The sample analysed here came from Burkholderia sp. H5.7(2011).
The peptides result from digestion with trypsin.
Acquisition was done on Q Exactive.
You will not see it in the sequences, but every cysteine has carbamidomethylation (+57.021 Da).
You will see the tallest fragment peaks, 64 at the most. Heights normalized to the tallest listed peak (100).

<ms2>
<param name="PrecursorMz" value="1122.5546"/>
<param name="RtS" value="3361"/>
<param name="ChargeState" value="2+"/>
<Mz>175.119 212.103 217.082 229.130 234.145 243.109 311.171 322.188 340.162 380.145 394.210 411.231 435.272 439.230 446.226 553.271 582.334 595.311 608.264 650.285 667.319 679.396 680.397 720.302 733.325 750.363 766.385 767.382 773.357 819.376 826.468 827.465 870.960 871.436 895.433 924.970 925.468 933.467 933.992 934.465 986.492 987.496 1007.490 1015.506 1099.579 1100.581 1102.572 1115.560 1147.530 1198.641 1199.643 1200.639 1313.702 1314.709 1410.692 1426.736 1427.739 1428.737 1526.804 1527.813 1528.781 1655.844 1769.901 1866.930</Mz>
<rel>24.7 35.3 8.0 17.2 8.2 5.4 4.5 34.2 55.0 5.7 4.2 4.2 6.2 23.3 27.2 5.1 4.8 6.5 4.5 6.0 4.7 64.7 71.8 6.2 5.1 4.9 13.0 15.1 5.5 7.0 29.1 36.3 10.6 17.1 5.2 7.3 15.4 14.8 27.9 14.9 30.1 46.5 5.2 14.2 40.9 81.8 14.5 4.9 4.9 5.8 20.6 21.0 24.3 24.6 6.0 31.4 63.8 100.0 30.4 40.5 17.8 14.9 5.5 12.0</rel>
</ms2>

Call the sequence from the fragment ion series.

Precursor m/z = 1122.5546, charge = 2+, neutral mass = 2243.095 Da.

Take water plus a proton (19.018) as the start and read the y series from the C-terminus:
y1 175.119: +156.101 = R
y2 322.188: +147.069 = F
y3 435.272: +113.084 = L/I
y4 582.334: +147.062 = F
y5 679.396: +97.062 = P
y6 826.468: +147.072 = F
y7 986.492: +160.024 = C(+57.02)
y8 1099.579: +113.087 = L/I
y9 1198.641: +99.062 = V
y11 1426.736: +228.095 = a gap that fits D + L/I, or E + V, or M + P, or N + N (order open)
The gap from the last y ion to the whole peptide (MH+) is 817.37, which corresponds to a gap (residues unknown)

Take a proton (1.007) as the start and read the b series from the N-terminus:
b2 217.082: +216.075 = a gap that fits D + T, or E + S (order open)
b3 380.145: +163.063 = Y

Joining the ladders at b 380.145 and y 1426.736: 438.23 = a gap (residues unknown)

What the steps support is <216.075>Y<438.23><228.095>VLCFPFLFR; they leave the rest open. L stands for leucine or isoleucine, which have the same mass.

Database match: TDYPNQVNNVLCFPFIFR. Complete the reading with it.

- TD: calculated 216.075, observed 216.075
- PNQV: calculated 438.223, observed 438.23
- NN: calculated 228.086, observed 228.095
Calculated mass 2243.083 Da; observed 2243.095 Da.

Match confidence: very high, 99%
Explained peaks: 175.119 y1, 322.188 y2, 435.272 y3, 582.334 y4, 679.396 y5, 826.468 y6, 986.492 y7, 1099.579 y8, 1198.641 y9, 1426.736 y11, 217.082 b2, 380.145 b3, 340.162 int. PNQ, 439.230 int. PNQV, 553.271 int. PNQVN, 667.319 int. PNQVNN